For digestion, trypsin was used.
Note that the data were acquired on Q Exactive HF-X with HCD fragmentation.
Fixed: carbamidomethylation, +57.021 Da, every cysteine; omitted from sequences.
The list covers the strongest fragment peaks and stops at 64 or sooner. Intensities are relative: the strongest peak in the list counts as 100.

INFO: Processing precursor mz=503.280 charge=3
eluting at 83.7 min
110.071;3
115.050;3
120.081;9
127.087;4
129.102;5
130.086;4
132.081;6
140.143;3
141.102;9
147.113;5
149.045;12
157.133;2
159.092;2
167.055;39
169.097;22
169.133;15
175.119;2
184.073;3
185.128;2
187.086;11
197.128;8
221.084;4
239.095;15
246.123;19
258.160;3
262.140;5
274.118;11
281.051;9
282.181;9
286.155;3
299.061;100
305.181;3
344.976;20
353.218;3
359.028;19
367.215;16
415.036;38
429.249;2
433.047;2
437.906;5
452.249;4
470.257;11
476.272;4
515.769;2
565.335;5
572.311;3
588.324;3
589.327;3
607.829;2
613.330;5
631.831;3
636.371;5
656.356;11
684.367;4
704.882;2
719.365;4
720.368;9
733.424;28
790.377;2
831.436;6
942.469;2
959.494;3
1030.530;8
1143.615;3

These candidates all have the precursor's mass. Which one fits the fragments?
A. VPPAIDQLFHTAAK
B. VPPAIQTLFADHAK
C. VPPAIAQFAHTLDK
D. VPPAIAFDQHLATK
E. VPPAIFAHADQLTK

C, that is, VPPAIAQFAHTLDK.

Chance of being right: 99%
Interpreted peaks:
110.071 imm. H
120.081 imm. F
129.102 y1-H2O
130.086 y1-NH3
147.113 y1
169.133 a2
197.128 b2
262.140 y2
437.906 y12^3+
470.257 y13^3+
476.272 y4
515.769 y9^2+
572.311 y10^2+
607.829 y11^2+
613.330 y5
656.356 y12^2+
684.367 y6
704.882 y13^2+
831.436 y7
942.469 y8-NH3
959.494 y8
1030.530 y9
1143.615 y10